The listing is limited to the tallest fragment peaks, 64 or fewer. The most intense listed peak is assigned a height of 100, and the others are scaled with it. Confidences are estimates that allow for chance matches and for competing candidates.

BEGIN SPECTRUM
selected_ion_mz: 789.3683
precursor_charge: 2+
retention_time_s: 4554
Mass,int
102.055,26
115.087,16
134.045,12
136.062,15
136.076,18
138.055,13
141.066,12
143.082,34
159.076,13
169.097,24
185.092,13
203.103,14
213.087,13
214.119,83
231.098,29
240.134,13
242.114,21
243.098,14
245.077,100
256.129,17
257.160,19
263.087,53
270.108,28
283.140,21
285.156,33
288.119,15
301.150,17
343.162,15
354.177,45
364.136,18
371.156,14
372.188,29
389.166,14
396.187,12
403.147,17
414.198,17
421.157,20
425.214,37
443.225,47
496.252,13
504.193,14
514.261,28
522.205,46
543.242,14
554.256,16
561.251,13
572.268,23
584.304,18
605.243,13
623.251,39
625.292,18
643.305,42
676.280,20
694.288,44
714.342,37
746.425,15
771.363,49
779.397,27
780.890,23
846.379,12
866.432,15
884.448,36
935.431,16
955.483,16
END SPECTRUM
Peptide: AAAASAAEAGIATTGTED
Conf.: 0.99
Modified residues: none
Elemental formula: C63H104N18O29
Calculated monoisotopic mass: 1576.7217 Da
Mass error: +0.2 ppm
Matched intensity: 78%
Measured neutral mass: 1576.722 Da
Residues whose order the peaks leave open: none
Fragment matches: 102.055 -> imm. E | 115.087 -> a2 | 134.045 -> y1 | 141.066 -> internal AS-H2O | 143.082 -> b2 | 159.076 -> internal AS | 185.092 -> internal TT-H2O | 203.103 -> internal TT | 213.087 -> internal TE-H2O | 214.119 -> b3 | 231.098 -> internal TE | 245.077 -> y2-H2O | 257.160 -> a4 | 263.087 -> y2 | 270.108 -> internal GTE-H2O | 285.156 -> b4 | 288.119 -> internal GTE | 301.150 -> internal AAAS | 343.162 -> internal AAEA | 354.177 -> b5-H2O | 364.136 -> y3 | 372.188 -> b5 | 389.166 -> internal TGTE | 403.147 -> y4-H2O | 421.157 -> y4 | 425.214 -> b6-H2O | 443.225 -> b6 | 496.252 -> b7-H2O | 504.193 -> y5-H2O | 514.261 -> b7 | 522.205 -> y5 | 605.243 -> y6-H2O | 623.251 -> y6 | 625.292 -> b8-H2O | 643.305 -> b8 | 676.280 -> y7-H2O | 694.288 -> y7 | 714.342 -> b9 | 771.363 -> b10 | 846.379 -> y9-H2O | 866.432 -> b11-H2O | 884.448 -> b11 | 935.431 -> y10 | 955.483 -> b12

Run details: The origin of the sample is Homo sapiens. The sample: material: cells; strain: 143B.TK- and its rho0 derivative (mixed); method: SILAC labelling, Q Exactive; silac mix: rho0 cells versus parental 143B.TK- cells. Fragmentation technique: HCD.